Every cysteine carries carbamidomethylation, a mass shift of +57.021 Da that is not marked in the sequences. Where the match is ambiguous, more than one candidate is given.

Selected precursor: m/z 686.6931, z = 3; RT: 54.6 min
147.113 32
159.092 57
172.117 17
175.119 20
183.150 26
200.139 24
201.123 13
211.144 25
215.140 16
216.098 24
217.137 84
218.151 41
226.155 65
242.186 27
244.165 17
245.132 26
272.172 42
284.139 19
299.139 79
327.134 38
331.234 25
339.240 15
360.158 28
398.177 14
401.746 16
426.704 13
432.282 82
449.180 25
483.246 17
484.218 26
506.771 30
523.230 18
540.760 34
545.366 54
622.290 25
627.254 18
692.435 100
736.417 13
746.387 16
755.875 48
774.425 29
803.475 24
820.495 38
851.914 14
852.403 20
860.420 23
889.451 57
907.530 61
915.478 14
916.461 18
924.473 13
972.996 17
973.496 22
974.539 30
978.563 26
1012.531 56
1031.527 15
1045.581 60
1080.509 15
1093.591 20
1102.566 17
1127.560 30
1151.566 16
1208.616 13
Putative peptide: LPKPWNNDDASQFITLAK (0.99)
PTMs: none; Calculated monoisotopic mass: 2057.0582 Da; Matched intensity: 51%; Cleavages seen: 15 of 17; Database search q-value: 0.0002; Protein: E1 ubiquitin-activating enzyme (PSYICH_LOCUS677, A0A9P0CED6); Taxon: Psylliodes chrysocephalus; Measured neutral mass: 2057.057 Da
Annotated peaks:
- y1, 147.11
- W immonium, 159.09
- a2, 183.15
- y2-H2O, 200.14
- y2-NH3, 201.12
- b2, 211.14
- internal-IT, 215.14
- internal-SQ, 216.10
- y2, 218.15
- internal-PK, 226.16
- internal-PW, 284.14
- y3, 331.23
- b3, 339.24
- y7-H2O(2+), 401.75
- y4, 432.28
- b8(2+), 483.25
- b9(2+), 540.76
- y5, 545.37
- internal-PWNND, 627.25
- y6, 692.44
- b6, 736.42
- y7-NH3, 803.48
- y7, 820.50
- y15-NH3(2+), 851.91
- y15(2+), 860.42
- y8, 907.53
- y16(2+), 924.47
- y17(2+), 973.00
- y17(2+) 13C, 973.50
- y9, 978.56
- b9, 1080.51
- y10, 1093.59
- y11, 1208.62

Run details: The sample was taken from Psylliodes chrysocephalus. Conditions of this sample: material: whole body, adult females (pool of 4). Digestion enzyme: trypsin. Tandem mass spectra were obtained on Q Exactive by means of HCD fragmentation.